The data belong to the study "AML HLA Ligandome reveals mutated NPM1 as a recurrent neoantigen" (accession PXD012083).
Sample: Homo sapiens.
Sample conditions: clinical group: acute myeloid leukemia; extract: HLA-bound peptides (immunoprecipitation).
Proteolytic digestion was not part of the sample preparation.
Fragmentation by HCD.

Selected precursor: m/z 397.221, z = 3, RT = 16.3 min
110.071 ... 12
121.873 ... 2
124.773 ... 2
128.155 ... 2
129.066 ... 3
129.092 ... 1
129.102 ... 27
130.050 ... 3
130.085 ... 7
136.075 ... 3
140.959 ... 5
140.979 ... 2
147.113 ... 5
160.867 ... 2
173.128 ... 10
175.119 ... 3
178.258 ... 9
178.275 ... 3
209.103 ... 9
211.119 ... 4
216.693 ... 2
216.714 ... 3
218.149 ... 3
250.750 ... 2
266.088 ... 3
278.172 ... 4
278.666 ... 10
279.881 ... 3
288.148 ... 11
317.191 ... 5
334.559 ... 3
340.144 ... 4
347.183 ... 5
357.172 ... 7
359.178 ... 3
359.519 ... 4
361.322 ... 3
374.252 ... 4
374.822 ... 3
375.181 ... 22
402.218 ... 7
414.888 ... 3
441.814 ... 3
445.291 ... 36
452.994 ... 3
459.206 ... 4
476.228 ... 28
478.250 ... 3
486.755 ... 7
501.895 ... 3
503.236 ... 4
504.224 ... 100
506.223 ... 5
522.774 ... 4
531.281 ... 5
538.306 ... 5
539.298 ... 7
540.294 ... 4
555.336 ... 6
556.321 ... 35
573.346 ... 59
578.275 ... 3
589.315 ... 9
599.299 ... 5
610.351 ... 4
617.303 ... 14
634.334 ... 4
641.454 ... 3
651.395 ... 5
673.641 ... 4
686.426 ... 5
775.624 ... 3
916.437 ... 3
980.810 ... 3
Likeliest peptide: RMSEIQARAK 0.99
PTMs: none; Elemental formula: C48H88N18O15S; Share of listed intensity explained: 65%; Bond coverage: 8 of 9; Source protein: Plexin-C1 (PLXNC1, O60486); Protein positions: 332-341; Species: Homo sapiens
Peak assignments: 129.10 y1-H2O, 130.09 y1-NH3, 147.11 y1, 218.15 y2, 278.67 y5-NH3++, 288.15 b2, 347.18 a3, 357.17 b3-H2O, 374.25 y3, 375.18 b3, 445.29 y4, 476.23 a4, 486.76 b8++, 504.22 b4, 556.32 y5-NH3, 573.35 y5, 589.32 a5, 599.30 b5-H2O, 617.30 b5, 686.43 y6